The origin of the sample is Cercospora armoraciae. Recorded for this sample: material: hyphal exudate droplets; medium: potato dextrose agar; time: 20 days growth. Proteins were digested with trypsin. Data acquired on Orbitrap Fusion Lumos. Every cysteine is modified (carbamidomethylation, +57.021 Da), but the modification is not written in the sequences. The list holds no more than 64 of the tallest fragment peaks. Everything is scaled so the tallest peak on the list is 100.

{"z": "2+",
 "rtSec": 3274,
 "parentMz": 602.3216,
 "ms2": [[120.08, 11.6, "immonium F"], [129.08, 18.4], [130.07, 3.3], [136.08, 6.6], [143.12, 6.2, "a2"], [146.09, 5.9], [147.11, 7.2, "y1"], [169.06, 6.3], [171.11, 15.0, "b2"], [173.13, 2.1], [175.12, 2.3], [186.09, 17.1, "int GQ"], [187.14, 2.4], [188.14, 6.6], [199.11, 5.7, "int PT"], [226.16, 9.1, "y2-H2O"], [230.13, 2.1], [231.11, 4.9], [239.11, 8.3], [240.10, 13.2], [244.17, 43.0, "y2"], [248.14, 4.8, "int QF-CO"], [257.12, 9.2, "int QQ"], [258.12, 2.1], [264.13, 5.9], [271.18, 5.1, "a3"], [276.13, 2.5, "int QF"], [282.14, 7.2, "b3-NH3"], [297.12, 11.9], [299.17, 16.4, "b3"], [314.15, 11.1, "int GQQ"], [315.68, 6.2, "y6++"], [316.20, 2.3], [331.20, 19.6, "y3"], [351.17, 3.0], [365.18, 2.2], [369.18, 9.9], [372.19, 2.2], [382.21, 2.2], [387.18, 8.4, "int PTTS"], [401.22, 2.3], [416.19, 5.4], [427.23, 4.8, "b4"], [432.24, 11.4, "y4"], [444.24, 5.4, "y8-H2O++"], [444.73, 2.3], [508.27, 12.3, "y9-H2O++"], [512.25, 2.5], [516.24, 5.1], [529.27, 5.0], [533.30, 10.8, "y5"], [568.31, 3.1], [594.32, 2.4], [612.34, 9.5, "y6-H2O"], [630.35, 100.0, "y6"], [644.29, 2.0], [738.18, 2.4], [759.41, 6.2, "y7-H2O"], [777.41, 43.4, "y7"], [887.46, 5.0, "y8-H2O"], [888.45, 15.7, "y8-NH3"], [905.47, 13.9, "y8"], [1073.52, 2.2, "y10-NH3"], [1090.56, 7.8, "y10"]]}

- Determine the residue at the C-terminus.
  Lysine, i.e. K.

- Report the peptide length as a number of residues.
  The peptide has 11 residues.

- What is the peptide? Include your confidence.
  IGQQFPTTSPK (very strong)

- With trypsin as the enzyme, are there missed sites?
  Zero.

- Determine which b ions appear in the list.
  b2, b3 and b4.